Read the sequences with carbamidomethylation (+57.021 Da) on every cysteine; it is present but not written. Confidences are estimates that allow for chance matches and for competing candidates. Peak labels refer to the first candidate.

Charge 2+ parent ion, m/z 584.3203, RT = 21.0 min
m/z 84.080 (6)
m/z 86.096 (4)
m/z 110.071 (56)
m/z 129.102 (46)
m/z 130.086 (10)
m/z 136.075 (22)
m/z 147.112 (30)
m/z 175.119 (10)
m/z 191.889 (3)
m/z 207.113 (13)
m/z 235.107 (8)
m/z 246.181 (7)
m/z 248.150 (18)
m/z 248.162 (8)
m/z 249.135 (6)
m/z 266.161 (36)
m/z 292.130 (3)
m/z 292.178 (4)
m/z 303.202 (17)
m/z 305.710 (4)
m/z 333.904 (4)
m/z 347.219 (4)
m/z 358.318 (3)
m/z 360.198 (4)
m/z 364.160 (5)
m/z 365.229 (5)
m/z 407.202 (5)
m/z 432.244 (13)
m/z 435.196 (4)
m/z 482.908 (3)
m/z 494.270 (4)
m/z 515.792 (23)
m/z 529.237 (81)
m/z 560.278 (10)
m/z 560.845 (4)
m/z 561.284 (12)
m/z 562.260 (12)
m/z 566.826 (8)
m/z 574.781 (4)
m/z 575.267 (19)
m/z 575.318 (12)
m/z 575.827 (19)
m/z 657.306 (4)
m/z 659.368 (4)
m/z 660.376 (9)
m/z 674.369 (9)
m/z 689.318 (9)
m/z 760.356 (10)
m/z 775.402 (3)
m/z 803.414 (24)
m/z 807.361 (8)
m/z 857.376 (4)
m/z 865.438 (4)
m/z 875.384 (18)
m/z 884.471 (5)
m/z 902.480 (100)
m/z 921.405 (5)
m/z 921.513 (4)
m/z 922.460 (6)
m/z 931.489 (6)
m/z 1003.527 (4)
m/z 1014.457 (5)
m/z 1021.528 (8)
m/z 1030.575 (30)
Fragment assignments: y8 902.480, H immonium 110.071, y1-H2O 129.102, b2 266.161, y9 1030.575, y1 147.112, y7 803.414, y9++ 515.792, b2-H2O 248.150, y3 303.202, y4 432.244, y5 561.284, precursor-H2O++ 575.318, y1-NH3 130.086, y6 674.369, b9 1021.528, y2 246.181, b2-NH3 249.135, b8 922.460, K-NH3 immonium 84.080, b3 365.229, y8-H2O 884.471, L/I immonium 86.096, b9-H2O 1003.527, b7 865.438, b3-H2O 347.219, b4 494.270
First choice: HKVEIEEGVK
Chance of being right: 0.99
PTMs: none | Formula: C51H86N14O17 | Theoretical neutral mass: 1166.6295 Da | Explained intensity: 58% | Backbone bonds with an ion: 9 of 9 | Protein match: GDP-L-fucose synthase (fcl, A0A2D3L4I9) | Location: 381-390 | Residues the ladder does not order: none

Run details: Sample organism: Prevotella intermedia ATCC 25611 = DSM 20706. Sample details: strain: ATCC 25611. The proteins had been digested by trypsin. Analysis was carried out on Orbitrap Fusion Lumos.